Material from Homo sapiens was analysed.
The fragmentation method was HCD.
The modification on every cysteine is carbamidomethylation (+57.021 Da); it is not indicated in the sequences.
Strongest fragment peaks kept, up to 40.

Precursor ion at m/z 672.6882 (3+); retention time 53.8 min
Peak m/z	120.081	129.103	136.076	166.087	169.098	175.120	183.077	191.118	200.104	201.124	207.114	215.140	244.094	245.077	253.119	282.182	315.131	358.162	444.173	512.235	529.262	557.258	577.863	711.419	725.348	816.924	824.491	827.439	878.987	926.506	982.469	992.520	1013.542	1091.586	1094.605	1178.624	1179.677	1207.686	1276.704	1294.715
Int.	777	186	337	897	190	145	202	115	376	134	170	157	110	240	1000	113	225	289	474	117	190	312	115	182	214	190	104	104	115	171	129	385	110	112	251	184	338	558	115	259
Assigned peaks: 166.087 is y(1); 253.119 is y(2); 992.520 is y(9); 1091.586 is y(10); 1178.624 is y(11); 200.104 is b(2); 315.131 is b(3); 444.173 is b(4); 557.258 is b(5); 725.348 is b(7); 183.077 is b(2)-NH3; 816.924 is b(16)-H2O(2+); 529.262 is a(5); 169.098 is internal PA; 201.124 is internal LS; 244.094 is internal QD; 245.077 is internal DE; 282.182 is internal IPA; 358.162 is internal DEI; 120.081 is immonium F
Peptide call: AQDEIPALSVSRPQTGLSF
Assignment confidence: 99%
Mods: none | Mass error: +5.2 ppm | Share of listed intensity explained: 64% | Cleavages seen: 10 of 18 | Protein: 26S proteasome regulatory subunit 6B (PSMC4, P43686) | Protein's organism: Homo sapiens | Measured neutral mass: 2015.043 Da | Order not fixed by the main ion series: A1-Q2, P6-A7, S11-L17